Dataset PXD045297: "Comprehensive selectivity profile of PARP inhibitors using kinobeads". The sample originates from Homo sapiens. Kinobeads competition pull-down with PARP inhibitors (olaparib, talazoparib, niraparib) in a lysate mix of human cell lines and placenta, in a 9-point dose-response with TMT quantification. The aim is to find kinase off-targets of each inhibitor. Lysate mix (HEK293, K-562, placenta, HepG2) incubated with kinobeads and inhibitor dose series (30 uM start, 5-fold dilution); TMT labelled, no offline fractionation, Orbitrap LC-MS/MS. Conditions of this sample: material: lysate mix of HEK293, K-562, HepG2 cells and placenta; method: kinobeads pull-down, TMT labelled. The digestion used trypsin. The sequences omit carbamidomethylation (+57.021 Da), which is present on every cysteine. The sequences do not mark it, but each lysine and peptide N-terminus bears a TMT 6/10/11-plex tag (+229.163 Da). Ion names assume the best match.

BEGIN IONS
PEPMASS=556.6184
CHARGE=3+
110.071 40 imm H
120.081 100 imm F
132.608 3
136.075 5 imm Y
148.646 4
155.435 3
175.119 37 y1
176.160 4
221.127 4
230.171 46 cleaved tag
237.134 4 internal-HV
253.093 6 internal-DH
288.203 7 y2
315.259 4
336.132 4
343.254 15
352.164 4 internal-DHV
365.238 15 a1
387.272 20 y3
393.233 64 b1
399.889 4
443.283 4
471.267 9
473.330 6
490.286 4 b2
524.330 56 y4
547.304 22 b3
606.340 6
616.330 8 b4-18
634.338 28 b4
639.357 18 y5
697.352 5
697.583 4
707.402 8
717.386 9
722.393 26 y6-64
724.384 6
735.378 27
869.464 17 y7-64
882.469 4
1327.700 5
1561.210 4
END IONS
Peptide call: YPGSTFM[+15.9949]DHVLR
Probability: 99%
Competing matches: nothing close
Modifications: oxidation on M7
Molecular formula: C72[13C]4H115N18[15N]O21S
Monoisotopic mass: 1666.8340 Da
Backbone bonds with an ion: 9 of 11
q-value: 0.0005
From protein: ATP-citrate synthase (ACLY, P53396)
Neutral mass: 1666.833 Da